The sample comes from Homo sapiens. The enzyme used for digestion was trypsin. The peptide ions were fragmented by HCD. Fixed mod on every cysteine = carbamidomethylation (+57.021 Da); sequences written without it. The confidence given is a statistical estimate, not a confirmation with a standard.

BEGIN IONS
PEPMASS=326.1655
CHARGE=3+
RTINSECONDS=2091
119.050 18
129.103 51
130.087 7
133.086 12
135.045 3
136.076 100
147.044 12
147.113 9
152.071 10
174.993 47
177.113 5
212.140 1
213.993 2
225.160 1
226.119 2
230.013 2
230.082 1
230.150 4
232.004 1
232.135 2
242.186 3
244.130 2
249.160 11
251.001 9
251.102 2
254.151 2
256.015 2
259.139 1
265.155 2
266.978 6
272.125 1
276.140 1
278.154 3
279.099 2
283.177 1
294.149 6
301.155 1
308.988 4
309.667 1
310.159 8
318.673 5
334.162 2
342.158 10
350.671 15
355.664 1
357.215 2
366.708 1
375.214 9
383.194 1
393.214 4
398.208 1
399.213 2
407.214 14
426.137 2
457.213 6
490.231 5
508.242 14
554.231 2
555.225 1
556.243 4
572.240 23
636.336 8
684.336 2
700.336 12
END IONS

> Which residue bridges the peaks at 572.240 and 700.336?
That is a gap of 128.096, so it matches lysine (K) (residue mass 128.095).

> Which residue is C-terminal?
K, that is, lysine.

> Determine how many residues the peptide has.
The peptide has 7 residues.

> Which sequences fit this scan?
YIKDYM[+15.9949]K 99%

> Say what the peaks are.
y1-H2O: 129.103
y1-NH3: 130.087
immonium Y: 136.076
y1: 147.113
y2-CH4SO: 230.150
int IK: 242.186
int KD: 244.130
a2: 249.160
int DY-CO: 251.102
y2-H2O: 276.140
int DY: 279.099
y2: 294.149
y5-CH4SO++: 318.673
y5-NH3++: 342.158
y5++: 350.671
int IKD: 357.215
y6-CH4SO++: 375.214
y3-CH4SO: 393.214
y6-H2O++: 398.208
y6++: 407.214
int DYM[+15.9949]: 426.137
y3: 457.213
y4-CH4SO: 508.242
y4-H2O: 554.231
y4: 572.240
y5-CH4SO: 636.336
y5: 700.336

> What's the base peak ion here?
The peak at m/z 136.076 is immonium Y: the immonium ion of tyrosine.

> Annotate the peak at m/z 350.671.
m/z 350.671 = y5++; the last 5 residues (KDYMK), charge 2+.

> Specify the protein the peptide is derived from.
Translationally-controlled tumor protein (TPT1, P13693), residues 91 to 97; the same sequence is also encoded elsewhere (other genes: 1).

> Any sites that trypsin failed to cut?
Total missed: 1 (after K3).